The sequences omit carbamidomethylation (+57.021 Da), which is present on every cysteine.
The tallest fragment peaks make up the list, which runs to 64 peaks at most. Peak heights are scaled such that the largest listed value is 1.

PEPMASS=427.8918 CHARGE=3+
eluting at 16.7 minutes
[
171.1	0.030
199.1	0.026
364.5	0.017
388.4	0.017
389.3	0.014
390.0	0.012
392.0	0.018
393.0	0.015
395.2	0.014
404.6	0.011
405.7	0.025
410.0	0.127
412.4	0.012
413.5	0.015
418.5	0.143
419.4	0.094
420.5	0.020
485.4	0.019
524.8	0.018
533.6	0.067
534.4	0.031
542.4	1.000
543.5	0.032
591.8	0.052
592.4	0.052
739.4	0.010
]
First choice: VVNETEHQLGR
Confidence in the match: very strong
Elemental formula: C53H88N18O19
Error: +4.9 ppm
Backbone bonds with an ion: 2 of 10
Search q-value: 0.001
Organism: Trypanosoma brucei
Order taken from the database: N3-R11
What each peak is:
a2	171.1
b2	199.1
y9++	542.4
y10++	591.8

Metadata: The sample under study is from Trypanosoma brucei. The study examines whether the Trypanosoma brucei zinc-finger protein UMSBP2 acts as a chromatin remodeler. Proteins binding UMSBP2 were captured from cell lysate on an affinity column carrying UMSBP2, eluted with high salt, separated by SDS-PAGE, and gel bands were identified by LC-MS/MS. Recorded for this sample: material: cell lysate; treatment: affinity pull-down with TbUMSBP2 bait; extract: high-salt eluate, SDS-PAGE gel band, tryptic digest. Protease used: trypsin. The peptide ions were fragmented by CID; the mass spectrometer was LTQ Orbitrap. Expect fragment mass errors of up to 0.5 m/z.